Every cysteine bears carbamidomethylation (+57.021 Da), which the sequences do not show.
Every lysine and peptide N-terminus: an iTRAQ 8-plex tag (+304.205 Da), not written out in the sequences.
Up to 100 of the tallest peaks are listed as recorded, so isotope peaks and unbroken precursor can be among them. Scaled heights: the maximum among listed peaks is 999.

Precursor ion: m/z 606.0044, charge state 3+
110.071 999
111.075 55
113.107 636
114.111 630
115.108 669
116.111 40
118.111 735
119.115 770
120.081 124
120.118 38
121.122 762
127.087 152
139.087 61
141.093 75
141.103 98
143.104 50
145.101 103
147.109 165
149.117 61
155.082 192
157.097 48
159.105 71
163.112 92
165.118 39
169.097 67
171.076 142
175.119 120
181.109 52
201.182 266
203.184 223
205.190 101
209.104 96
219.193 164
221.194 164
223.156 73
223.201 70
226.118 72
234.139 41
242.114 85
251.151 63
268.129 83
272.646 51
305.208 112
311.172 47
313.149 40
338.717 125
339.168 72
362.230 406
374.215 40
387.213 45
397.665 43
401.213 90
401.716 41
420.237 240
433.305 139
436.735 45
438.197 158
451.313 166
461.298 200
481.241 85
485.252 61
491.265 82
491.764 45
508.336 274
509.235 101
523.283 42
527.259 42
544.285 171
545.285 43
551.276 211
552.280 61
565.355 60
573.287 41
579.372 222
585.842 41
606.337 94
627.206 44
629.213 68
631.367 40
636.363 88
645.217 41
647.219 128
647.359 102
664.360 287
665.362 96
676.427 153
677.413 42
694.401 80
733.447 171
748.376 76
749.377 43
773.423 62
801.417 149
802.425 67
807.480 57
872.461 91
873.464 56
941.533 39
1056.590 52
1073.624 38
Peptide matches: {"DMLHAHLENK": "confident"}
PTMs: only the fixed ones
Precursor mass error: -0.5 ppm
Bonds covered: 9 of 9
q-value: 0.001
Protein match: NIF3-like protein 1 (NIF3L1, A0A8C2NPC0)
Protein's organism: Capra hircus
Annotated peaks: 110.071 is immonium H, 111.075 is immonium H iso1, 113.107 is reporter, 114.111 is reporter, 115.108 is reporter, 116.111 is reporter, 118.111 is reporter, 119.115 is reporter, 120.118 is reporter, 121.122 is reporter, 305.208 is tag ion, 401.213 is b4^2+, 401.716 is b4^2+ iso1, 420.237 is b1, 433.305 is y1-H2O, 436.735 is b5^2+, 451.313 is y1, 523.283 is a2, 551.276 is b2, 552.280 is b2 iso1, 565.355 is y2, 636.363 is a3, 664.360 is b3, 665.362 is b3 iso1, 694.401 is y3, 773.423 is a4, 801.417 is b4, 802.425 is b4 iso1, 807.480 is y4, 872.461 is b5, 873.464 is b5 iso1

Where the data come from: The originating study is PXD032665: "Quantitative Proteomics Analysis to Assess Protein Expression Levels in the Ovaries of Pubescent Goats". Origin (species): Capra hircus. Conditions of this sample: strain: Anhui white goat; material: ovary; itraq mix: prepubertal and pubertal ovaries. Proteins were cut into peptides with trypsin. The peptides were measured on Q Exactive HF.